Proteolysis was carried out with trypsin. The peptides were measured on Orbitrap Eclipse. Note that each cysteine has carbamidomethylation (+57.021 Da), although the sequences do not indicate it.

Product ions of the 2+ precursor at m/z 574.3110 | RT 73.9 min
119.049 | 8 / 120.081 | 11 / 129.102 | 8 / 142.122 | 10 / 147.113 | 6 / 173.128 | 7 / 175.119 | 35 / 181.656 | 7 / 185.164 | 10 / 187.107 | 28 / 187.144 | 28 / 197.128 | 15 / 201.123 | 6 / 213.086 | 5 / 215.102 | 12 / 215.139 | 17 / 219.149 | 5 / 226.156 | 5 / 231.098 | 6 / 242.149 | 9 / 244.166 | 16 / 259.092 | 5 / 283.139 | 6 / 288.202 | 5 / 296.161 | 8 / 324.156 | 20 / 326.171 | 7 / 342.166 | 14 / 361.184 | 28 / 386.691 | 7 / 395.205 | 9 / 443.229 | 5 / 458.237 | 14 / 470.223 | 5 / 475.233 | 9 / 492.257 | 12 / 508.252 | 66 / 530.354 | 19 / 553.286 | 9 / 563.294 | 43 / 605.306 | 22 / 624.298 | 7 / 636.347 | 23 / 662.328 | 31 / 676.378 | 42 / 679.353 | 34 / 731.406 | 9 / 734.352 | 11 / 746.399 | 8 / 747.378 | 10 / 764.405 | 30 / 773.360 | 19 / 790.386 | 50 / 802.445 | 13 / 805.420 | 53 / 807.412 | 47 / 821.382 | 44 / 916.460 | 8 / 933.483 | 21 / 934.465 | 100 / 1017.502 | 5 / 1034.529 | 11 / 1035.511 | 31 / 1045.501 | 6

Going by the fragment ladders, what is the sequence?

The precursor has m/z 574.3110 and charge 2+, which gives a neutral mass of 1146.607 Da.

Reading the y ions from the C-terminus, with water plus a proton (19.018) as the start:
y1 175.119: +156.101 = R
y2 288.202: +113.083 = L/I
y(n) 731.406: +443.204 = a gap (residues unknown)
y(n) 802.445: +71.039 = A
y(n) 933.483: +131.038 = M
y(n) 1034.529: +101.046 = T
Difference between MH+ and the last y ion: 113.09 = L/I

Result: LTMA[gap 443.204]LR, incomplete where a mass is shown. L = Leu or Ile.

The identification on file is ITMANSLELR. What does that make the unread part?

NSLE accounts for the 443.204 gap (calc. 443.202).
Calculated mass 1146.607 Da; observed 1146.607 Da.

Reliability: confident
Marked peaks: y1 at 175.119, a2 at 187.144, b2-H2O at 197.128, b2 at 215.139, y2 at 288.202, y8-H2O++ at 458.237, y6 at 731.406, y7 at 802.445, y8-NH3 at 916.460, y8 at 933.483, y9-NH3 at 1017.502, y9 at 1034.529
Likely interfering peptide: DVLSEFPADR, 2+, precursor 574.78. Ions: b2 at 215.102, y3 at 361.184, y5 at 605.306, y7 at 821.382, y8 at 934.465